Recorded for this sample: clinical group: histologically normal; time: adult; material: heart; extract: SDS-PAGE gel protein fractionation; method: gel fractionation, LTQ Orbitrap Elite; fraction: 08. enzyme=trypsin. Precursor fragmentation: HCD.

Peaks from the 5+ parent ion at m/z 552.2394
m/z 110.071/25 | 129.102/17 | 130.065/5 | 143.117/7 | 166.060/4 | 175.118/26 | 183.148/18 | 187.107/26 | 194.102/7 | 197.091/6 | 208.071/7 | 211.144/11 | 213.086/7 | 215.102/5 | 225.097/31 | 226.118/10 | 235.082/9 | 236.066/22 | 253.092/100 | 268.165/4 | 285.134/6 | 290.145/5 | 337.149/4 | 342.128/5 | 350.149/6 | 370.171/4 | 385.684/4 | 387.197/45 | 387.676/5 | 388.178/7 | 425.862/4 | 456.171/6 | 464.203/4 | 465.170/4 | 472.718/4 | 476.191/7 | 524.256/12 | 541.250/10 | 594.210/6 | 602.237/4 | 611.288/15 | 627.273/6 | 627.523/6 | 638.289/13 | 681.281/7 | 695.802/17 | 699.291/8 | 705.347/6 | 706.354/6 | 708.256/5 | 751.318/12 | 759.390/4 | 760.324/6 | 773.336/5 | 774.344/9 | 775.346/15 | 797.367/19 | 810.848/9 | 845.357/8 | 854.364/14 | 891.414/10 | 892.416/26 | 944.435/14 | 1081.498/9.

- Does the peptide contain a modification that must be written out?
  Yes, record deamidation on N13.

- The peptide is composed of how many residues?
  23 amino acid residues.

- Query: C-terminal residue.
  R = arginine.

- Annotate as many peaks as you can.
  110.071 → imm H
175.118 → y1
187.107 → VS internal
194.102 → y3 2+
213.086 → PD internal
215.102 → DV internal
225.097 → a2
235.082 → b2-H2O
253.092 → b2
285.134 → HF internal
290.145 → y2
342.128 → PDE internal
370.171 → y3-NH3
387.197 → y3
425.862 → y10 3+
456.171 → PDEN internal
464.203 → y11 3+
465.170 → b4
472.718 → y7 2+
476.191 → b8 2+
524.256 → y4
541.250 → y8 2+
594.210 → b5
611.288 → y5
638.289 → y10 2+
695.802 → y11 2+
699.291 → PDENKD internal
708.256 → b6
751.318 → y12-H2O 2+
760.324 → y12 2+
797.367 → y6
810.848 → y13 2+
845.357 → y14-H2O 2+
854.364 → y14 2+
944.435 → y7
1081.498 → y8

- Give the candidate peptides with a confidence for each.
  {"DHPDENKDVSTEN[Deamidated]GHHFWSHPDR": "almost certain"}

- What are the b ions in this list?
  b2, b4, b5, b6 and b8.